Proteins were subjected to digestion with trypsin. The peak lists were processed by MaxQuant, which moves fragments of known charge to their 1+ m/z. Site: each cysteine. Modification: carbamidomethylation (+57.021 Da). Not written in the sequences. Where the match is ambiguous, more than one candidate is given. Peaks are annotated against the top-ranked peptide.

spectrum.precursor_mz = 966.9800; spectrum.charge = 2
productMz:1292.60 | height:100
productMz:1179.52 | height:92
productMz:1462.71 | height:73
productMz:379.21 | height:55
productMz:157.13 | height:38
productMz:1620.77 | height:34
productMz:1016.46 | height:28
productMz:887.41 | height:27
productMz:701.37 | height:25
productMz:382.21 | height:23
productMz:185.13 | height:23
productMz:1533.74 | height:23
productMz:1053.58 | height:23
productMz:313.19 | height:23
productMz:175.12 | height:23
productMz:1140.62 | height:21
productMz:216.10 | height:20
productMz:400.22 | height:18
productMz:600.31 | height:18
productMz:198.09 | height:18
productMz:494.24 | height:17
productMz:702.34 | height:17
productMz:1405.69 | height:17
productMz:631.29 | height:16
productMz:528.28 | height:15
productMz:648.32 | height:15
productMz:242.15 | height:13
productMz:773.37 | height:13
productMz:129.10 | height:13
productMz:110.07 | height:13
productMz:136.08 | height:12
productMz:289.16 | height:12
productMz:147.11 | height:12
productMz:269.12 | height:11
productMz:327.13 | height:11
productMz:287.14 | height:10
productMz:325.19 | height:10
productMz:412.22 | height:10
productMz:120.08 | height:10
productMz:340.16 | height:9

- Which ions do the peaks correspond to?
  - 175.12: y1
- 379.21: y3
- 494.24: y4
- 631.29: y5
- 702.34: y6
- 773.37: y7
- 887.41: y8
- 1016.46: y9
- 1179.52: y10
- 1292.60: y11
- 1405.69: y12
- 1462.71: y13
- 1533.74: y14
- 1620.77: y15
- 185.13: b2
- 313.19: b3
- 400.22: b4
- 528.28: b6
- 382.21: b4-H2O
- 157.13: a2
- 198.09: internal QS-H2O
- 216.10: internal QS
- 242.15: internal IQ
- 269.12: internal QSA-H2O
- 287.14: internal QSA
- 110.07: imm. H
- 120.08: imm. F
- 136.08: imm. Y

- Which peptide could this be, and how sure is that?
  AIQSAGIIYENAAHDFGR, probability 0.99

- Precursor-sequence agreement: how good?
  Error in ppm: -1.8 (calculated m/z 966.9818).

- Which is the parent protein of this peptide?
  SFRICE_021592 (SFRICE_021592, A0A2H1VEV3, Spodoptera frugiperda), residues 1134 to 1151; number of other genes with the same peptide: 1.

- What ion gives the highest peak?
  For m/z 1292.60, the assignment is y11: the last 11 residues (IYENAAHDFGR), charge 1+.

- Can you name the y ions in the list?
  y1, y3, y4, y5, y6, y7, y8, y9, y10, y11, y12, y13, y14 and y15.